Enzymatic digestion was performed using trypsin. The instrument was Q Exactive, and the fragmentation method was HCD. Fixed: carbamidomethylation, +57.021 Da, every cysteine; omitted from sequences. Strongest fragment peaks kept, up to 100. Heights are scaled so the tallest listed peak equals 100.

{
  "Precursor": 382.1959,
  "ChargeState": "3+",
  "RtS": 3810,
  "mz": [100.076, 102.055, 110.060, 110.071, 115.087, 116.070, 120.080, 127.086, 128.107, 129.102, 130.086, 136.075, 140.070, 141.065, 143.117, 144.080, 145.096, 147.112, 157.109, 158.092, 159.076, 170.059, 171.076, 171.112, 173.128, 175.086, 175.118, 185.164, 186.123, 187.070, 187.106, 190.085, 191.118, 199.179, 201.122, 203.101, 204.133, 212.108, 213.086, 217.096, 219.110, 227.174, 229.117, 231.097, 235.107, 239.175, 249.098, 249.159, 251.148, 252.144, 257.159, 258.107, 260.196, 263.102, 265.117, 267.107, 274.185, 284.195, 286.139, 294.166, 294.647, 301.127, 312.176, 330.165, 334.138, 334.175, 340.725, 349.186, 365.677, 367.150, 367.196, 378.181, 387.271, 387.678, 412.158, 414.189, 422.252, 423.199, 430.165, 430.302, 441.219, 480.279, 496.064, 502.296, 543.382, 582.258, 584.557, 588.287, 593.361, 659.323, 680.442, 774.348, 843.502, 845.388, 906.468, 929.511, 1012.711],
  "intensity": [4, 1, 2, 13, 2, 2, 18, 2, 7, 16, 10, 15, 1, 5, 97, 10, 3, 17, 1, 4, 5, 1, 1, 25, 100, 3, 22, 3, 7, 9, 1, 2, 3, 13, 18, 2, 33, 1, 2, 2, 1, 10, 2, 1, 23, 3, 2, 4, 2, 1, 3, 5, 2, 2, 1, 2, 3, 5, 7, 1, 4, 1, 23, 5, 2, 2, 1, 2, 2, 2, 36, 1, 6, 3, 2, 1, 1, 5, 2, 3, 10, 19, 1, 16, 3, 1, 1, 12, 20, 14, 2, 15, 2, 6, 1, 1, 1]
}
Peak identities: y1 +R 175.118, y2 +H 312.176, y3 +E 441.219, y4 +F 588.287, y4^2+ 294.647, y5 +A 659.323, y5^2+ 330.165, y6 +D 774.348, y6^2+ 387.678, y7 +A 845.388, y7^2+ 423.199, b2 +SL 201.122, y1-H2O 157.109, y1-NH3 158.092, y2-H2O 294.166, y3-H2O^2+ 212.108, y7-H2O^2+ 414.189, a2 173.128, int. ADA 258.107, int. LVA 284.195, int. VAD 286.139, int. DAF 334.138, imm. E 102.055, imm. H 110.071, imm. F 120.080
Plausible peptides:
1. SLVADAFEHR | 99%
PTMs: none | Elemental formula: C50H77N15O16 | Share of listed intensity explained: 38% | Cleavages seen: 8 of 9 | Measured neutral mass: 1143.566 Da | Residues the ladder does not order: S1-L2